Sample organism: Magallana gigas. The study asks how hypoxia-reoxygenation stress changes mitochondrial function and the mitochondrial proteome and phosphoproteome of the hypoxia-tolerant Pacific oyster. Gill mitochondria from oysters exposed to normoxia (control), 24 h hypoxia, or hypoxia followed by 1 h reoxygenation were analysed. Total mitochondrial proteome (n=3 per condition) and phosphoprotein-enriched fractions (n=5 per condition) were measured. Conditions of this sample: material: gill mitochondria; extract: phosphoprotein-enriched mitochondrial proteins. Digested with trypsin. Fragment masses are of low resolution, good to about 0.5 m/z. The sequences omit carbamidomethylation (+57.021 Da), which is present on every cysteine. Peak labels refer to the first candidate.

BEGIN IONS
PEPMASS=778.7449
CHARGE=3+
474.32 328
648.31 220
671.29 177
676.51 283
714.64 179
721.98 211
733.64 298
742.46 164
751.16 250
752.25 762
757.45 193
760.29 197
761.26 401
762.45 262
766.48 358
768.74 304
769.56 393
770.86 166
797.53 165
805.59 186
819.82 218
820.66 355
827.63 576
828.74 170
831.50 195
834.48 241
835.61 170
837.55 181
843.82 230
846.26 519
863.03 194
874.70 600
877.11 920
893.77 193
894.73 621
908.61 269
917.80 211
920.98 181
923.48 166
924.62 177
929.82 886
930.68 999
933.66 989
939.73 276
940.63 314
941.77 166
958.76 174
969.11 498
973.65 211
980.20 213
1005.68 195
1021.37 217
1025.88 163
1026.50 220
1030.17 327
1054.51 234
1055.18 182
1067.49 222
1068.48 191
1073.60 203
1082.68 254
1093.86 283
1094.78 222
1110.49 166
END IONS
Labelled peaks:
648.31 y5
751.16 b14²⁺
770.86 y12²⁺
827.63 y13²⁺
834.48 y6
877.11 y14²⁺
908.61 b9 or b16²⁺
933.66 y15²⁺
969.11 y16²⁺
1082.68 y18²⁺
Top hit: GLLNAIVINDKYDAWEVCLK, probability 0.99
Modifications: only the fixed ones
Elemental formula: C106H168N26O31S
Calculated mass: 2333.2090 Da
Precursor error: +1.7 ppm
Explained intensity: 22%
Backbone bonds with an ion: 8 of 19
Precursor neutral mass: 2333.213 Da
Order taken from the database: G1-L2, L3-N4, N9-A14, E16-K20